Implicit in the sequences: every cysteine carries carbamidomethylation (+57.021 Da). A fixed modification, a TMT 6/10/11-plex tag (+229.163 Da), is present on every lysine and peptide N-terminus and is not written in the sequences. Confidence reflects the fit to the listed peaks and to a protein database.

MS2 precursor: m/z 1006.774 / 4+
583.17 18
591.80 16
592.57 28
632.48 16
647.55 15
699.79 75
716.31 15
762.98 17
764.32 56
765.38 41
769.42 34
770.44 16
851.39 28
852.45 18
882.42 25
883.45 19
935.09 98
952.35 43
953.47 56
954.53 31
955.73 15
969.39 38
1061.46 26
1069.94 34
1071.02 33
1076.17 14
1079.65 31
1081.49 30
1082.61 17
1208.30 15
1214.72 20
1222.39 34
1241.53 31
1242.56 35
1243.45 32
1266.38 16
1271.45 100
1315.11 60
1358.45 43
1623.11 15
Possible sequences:
1. EVTPILAQTQSSGPQTSTTPQVLS(+79.97)PTITSPPNALPR (0.40)
2. EVTPILAQTQSSGPQTSTT(+79.97)PQVLSPTITSPPNALPR (0.15)
3. EVTPILAQTQSSGPQTS(+79.97)TTPQVLSPTITSPPNALPR (0.05)
4. EVTPILAQTQSS(+79.97)GPQTSTTPQVLSPTITSPPNALPR (0.05)
Observed mass: 4023.067 Da
Interpreted peaks for the first candidate:
b9²⁺	591.80
y12²⁺	632.48
y7	764.32
b5	769.42
b5 isotope	770.44
y8	851.39
y8 isotope	852.45
b6	882.42
y9	952.35
b7	953.47
b7 isotope	954.53
b19-H2O²⁺ or y20-H2O²⁺	1069.94
b8	1081.49
b8 isotope	1082.61
b22²⁺	1241.53
y23²⁺	1242.56

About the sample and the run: Species sampled: Homo sapiens. Sample conditions: strain: HEK293T; material: cells; extract: phosphopeptide enrichment (Fe-NTA); fraction: 6. The protein sample was treated with trypsin for digestion. Instrument: Orbitrap Fusion Lumos (fragmentation by CID). Low-resolution MS/MS; allow 0.5 m/z on fragment masses.